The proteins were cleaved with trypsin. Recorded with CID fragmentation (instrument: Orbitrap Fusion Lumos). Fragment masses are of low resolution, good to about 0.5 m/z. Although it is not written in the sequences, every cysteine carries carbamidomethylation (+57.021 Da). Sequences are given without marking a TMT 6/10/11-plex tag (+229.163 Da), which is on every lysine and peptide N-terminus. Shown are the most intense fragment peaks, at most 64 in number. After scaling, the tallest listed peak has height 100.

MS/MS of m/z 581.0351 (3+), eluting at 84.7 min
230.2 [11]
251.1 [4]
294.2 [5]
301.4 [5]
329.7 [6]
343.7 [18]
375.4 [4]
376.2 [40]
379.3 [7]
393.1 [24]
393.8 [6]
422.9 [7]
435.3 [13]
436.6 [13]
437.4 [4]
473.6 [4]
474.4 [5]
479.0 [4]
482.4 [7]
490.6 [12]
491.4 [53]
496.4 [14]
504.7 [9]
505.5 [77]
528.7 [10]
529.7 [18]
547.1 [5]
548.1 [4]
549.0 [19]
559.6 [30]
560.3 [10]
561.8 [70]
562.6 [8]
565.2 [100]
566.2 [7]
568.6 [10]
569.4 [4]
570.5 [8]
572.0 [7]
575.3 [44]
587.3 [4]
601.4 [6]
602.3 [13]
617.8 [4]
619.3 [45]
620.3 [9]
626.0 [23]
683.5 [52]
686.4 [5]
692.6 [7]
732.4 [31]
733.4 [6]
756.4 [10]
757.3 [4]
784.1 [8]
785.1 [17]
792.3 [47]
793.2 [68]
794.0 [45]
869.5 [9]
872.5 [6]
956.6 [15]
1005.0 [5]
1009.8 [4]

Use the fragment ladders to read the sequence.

Precursor record: m/z 581.0351 | charge 3+ | neutral mass 1740.083 Da.

The y series goes from the C-terminus, and its starting value is water plus a proton (19.018):
y1 376.2: +357.2 = K(+229.16)
y2 491.4: +115.2 = D
y3 619.3: +127.9 = Q
y4 732.4: +113.1 = L/I
y5 869.5: +137.1 = H
y6 956.6: +87.1 = S
Subtracting the last y ion from MH+: 784.5 = a gap, left open

The b series is read from the N-terminus and starts from a proton (1.007):
b1 587.3: +586.3 = K(+229.16) with the terminal +229.16
b2 686.4: +99.1 = V
b? 872.5: +186.1 = a gap that may be W, or A + D, or E + G, or S + V (this step gives no order)
b? 1009.8: +137.3 = H

Joining the ladders at b 686.4 and y 956.6: 99.1 = V

The matching sequence is KVVSHLQDK, which has a calculated mass of 1740.087 Da. These steps cannot tell L from I.

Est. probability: 99%
Marked peaks: 294.2 (b1(2+)); 343.7 (b2(2+)); 376.2 (y1); 393.1 (b3(2+)); 435.3 (y5(2+)); 436.6 (b4(2+)); 479.0 (y6(2+)); 491.4 (y2); 496.4 (b5-18(2+)); 505.5 (b5(2+)); 528.7 (y7(2+)); 561.8 (b6(2+)); 575.3 (prec-18(3+)); 587.3 (b1); 601.4 (y3-18); 602.3 (y3-17); 619.3 (y3); 620.3 (y3 iso1); 626.0 (b7(2+)); 683.5 (b8(2+)); 686.4 (b2); 732.4 (y4); 733.4 (y4 iso1); 869.5 (y5); 872.5 (b4); 956.6 (y6); 1009.8 (b5)